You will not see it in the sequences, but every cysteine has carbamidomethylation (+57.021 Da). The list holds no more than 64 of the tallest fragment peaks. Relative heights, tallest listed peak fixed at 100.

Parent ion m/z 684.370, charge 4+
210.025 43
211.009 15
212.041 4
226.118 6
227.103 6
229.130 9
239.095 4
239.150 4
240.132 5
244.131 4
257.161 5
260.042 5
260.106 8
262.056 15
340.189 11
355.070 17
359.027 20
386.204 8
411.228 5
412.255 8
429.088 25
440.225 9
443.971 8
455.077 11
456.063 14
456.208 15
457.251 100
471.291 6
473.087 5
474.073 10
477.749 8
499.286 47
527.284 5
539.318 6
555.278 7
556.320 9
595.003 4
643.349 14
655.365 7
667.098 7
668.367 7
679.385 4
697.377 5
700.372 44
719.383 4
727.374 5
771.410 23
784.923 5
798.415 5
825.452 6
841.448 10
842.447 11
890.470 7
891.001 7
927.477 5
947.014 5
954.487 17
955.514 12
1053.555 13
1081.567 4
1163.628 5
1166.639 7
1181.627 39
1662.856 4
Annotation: y4 (457.25); y4++ (229.13); y5 (556.32); y6 (643.35); y7 (700.37); y8 (771.41); y9 (842.45); y12 (1181.63); y13++ (655.37); y14++ (719.38); y15++ (784.92); y16++ (841.45); y17++ (891.00); b2 (244.13); b4 (386.20); b5 (499.29); b8 (825.45); b9 (954.49); b9++ (477.75); b10 (1053.56); b10++ (527.28); b11 (1166.64); b16++ (890.47); b17++ (947.01); y4-NH3 (440.23); y12-H2O (1163.63); b2-H2O (226.12); b2-NH3 (227.10); b7-H2O (679.39); b7-H2O++ (340.19); b21-NH3++ (1081.57); a5 (471.29); internal QK (257.16); internal MQ (260.11); internal PTQE (456.21); internal PTQEV (555.28)
Matches:
1. DKAAIPTQEVLMQKPELAAGSVPNAR | confident, 99%
Calculated monoisotopic mass: 2733.4483 Da
Matched intensity: 64%
Bonds covered: 17 of 25
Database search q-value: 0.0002
Precursor neutral mass: 2733.451 Da
Order not fixed by the main ion series: D1-K2, P6-Q8, P15-E16, P23-R26

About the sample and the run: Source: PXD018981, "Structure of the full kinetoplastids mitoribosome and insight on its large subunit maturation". Species in the dataset: Leishmania tarentolae and Trypanosoma cruzi cruzi. The protease used was trypsin. Spectra from Q Exactive.